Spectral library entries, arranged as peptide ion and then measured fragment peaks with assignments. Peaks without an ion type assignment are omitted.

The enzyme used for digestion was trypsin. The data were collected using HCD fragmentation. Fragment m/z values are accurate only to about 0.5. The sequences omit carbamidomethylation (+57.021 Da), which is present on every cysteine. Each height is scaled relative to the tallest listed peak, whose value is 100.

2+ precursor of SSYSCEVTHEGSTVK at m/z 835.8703
[136.1,100%] "immonium Y"
[147.1,36%] "y1"
[175.0,16%] "b2"
[246.0,12%] "y2"
[320.0,26%] "b3-H2O"
[338.1,7%] "b3"
[347.2,6%] "y3"
[425.2,9%] "b4"
[434.3,6%] "y4"
[491.1,17%] "y5"
[602.2,6%] "y6-H2O"
[620.2,21%] "y6"
[621.2,10%] "y6 iso1"
[624.2,6%] "y11^2"
[667.7,10%] "y12^2"
[714.2,10%] "b6"
[757.3,27%] "y7"
[858.3,40%] "y8"
[957.4,20%] "y9"
[1086.5,12%] "y10"
[1333.5,11%] "y12"
[1408.4,8%] "b13-NH3"
Posterior probability: 0.99

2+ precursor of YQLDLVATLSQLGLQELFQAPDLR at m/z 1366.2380
[288.2,100%] "y2"
[292.1,46%] "b2"
[500.3,31%] "y4"
[520.0,22%] "b4"
[571.2,44%] "y5"
[682.3,20%] "y6-NH3"
[803.2,12%] "b7"
[846.3,26%] "y7"
[959.6,21%] "y8"
[960.5,13%] "y8 iso1"
[1199.5,19%] "y10-NH3"
[1216.5,26%] "y10"
[1386.6,59%] "y12"
[1387.7,45%] "y12 iso1"
[1499.8,62%] "y13"
[1714.8,35%] "y15"
[1827.9,32%] "y16"
[1829.0,23%] "y16 iso1"
[1928.8,13%] "y17"
[1929.7,14%] "y17 iso1"
[1999.9,35%] "y18"
Posterior probability: 0.99

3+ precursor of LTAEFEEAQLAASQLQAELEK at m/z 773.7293
[187.1,36%] "a2"
[215.0,35%] "b2"
[276.1,45%] "y2"
[518.3,70%] "y4"
[562.2,89%] "b5"
[589.2,88%] "y5"
[681.2,34%] "b13^2"
[717.3,83%] "y6"
[802.3,68%] "b15^2 or b7-H2O"
[820.3,77%] "b7"
[821.2,46%] "b7 iso1"
[830.4,84%] "y7"
[831.4,36%] "y7 iso1"
[891.3,62%] "b8"
[1019.4,100%] "b9"
[1045.4,68%] "y9"
[1116.6,85%] "y10"
[1187.5,73%] "y11"
Posterior probability: 0.99

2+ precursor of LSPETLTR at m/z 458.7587
[157.1,7%] "y1-H2O"
[173.1,36%] "a2"
[175.1,23%] "y1"
[183.1,5%] "b2-H2O"
[201.1,16%] "b2"
[259.0,12%] "y2-NH3"
[276.1,7%] "y2"
[349.6,15%] "y6-H2O^2"
[358.6,40%] "y6^2"
[389.2,9%] "y3"
[490.2,100%] "y4"
[601.3,18%] "y5-H2O"
[619.3,84%] "y5"
[620.3,10%] "y5 iso1"
[716.3,60%] "y6"
[803.3,13%] "y7"
Posterior probability: 0.99

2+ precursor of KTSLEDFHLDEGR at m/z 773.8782
[158.0,9%] "y1-NH3"
[175.1,21%] "y1"
[213.1,18%] "b2-NH3"
[230.0,10%] "b2"
[232.1,47%] "y2"
[299.1,10%] "b3-H2O"
[361.1,100%] "y3"
[476.2,29%] "y4"
[589.2,48%] "y5"
[590.2,21%] "y5 iso1"
[659.8,41%] "y11^2"
[726.4,58%] "y6"
[873.4,69%] "y7"
[958.4,12%] "b8"
[988.4,55%] "y8"
[1099.4,10%] "y9-H2O"
[1100.4,17%] "y9-NH3"
[1101.3,9%] "y9-NH3 iso1"
[1117.5,41%] "y9"
[1230.5,16%] "y10"
[1300.6,16%] "y11-NH3"
[1317.5,25%] "y11"
[1401.6,12%] "y12-NH3"
Posterior probability: 0.99

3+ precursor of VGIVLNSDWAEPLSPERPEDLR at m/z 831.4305
[157.1,24%] "b2"
[159.0,12%] "immonium W"
[175.1,12%] "y1"
[270.1,41%] "b3"
[288.1,100%] "y2"
[341.1,10%] "a4"
[369.1,21%] "b4"
[629.2,9%] "y5"
[654.7,28%] "y11^2"
[754.8,13%] "y13^2"
[847.8,33%] "y14^2"
[905.4,12%] "y15^2"
[948.9,16%] "y16^2"
[1005.9,29%] "y17^2"
[1062.5,45%] "y18^2"
[1112.5,10%] "y19^2"
[1197.1,9%] "y21^2"
[1291.6,9%] "y11-NH3"
Posterior probability: 0.99